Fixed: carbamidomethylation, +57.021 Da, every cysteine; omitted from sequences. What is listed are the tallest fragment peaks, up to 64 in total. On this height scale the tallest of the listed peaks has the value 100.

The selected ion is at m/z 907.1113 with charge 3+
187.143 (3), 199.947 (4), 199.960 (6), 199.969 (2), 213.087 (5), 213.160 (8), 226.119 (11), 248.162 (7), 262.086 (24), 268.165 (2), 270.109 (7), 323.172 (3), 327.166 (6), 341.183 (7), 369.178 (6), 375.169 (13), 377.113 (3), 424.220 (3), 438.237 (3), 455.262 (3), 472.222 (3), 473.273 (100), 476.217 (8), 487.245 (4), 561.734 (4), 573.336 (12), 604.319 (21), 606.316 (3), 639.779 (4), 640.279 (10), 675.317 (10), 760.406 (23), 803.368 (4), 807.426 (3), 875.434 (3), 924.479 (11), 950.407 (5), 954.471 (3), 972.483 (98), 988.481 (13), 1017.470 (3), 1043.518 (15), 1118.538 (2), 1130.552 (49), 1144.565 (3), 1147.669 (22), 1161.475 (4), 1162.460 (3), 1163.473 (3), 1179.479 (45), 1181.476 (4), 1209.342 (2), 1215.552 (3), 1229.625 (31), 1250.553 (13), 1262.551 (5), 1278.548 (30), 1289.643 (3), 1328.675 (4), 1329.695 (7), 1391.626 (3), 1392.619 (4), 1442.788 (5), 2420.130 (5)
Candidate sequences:
#1 NM[Oxidation]ITGAAQM[Oxidation]DGGVLVVSAPDGVMPQTK, very strong, 99%
Elemental formula: C113H191N31O40S3 | Theoretical neutral mass: 2718.3027 Da | Mass error: +3.5 ppm | Share of listed intensity explained: 78% | Cleavages seen: 18 of 26 | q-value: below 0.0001 | Measured neutral mass: 2718.312 Da | Order not shown by the fragments: N1-M2, G5-A7, D10-G12, G21-V22, P24-Q25, T26-K27
Matched peaks: 213.087 = internal PD, 213.160 = internal VL, 226.119 = internal PQ, 248.162 = y2, 262.086 = b2, 270.109 = internal PDG, 327.166 = internal PQT, 369.178 = internal PDGV, 375.169 = b3, 377.113 = internal M[Oxidation]DGG, 455.262 = y4-H2O, 473.273 = y4, 476.217 = b4, 604.319 = y5, 606.316 = y12-H2O²⁺, 675.317 = b7, 760.406 = y7, 803.368 = b8, 875.434 = y8, 950.407 = b9, 954.471 = y9-H2O, 972.483 = y9, 1043.518 = y10, 1130.552 = y11, 1161.475 = b12-H2O, 1162.460 = b12-NH3, 1163.473 = b12-NH3 13C, 1179.479 = b12, 1229.625 = y12, 1250.553 = a13, 1278.548 = b13, 1328.675 = y13, 1391.626 = b14, 1392.619 = b14 13C

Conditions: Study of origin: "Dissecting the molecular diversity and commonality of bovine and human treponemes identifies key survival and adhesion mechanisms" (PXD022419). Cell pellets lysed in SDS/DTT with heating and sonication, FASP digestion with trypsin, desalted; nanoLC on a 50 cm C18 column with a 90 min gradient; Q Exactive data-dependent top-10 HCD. Experimental condition: organism: Treponema phagedenis; material: cell pellet. The digestion used trypsin. Tandem mass spectra were obtained on Q Exactive.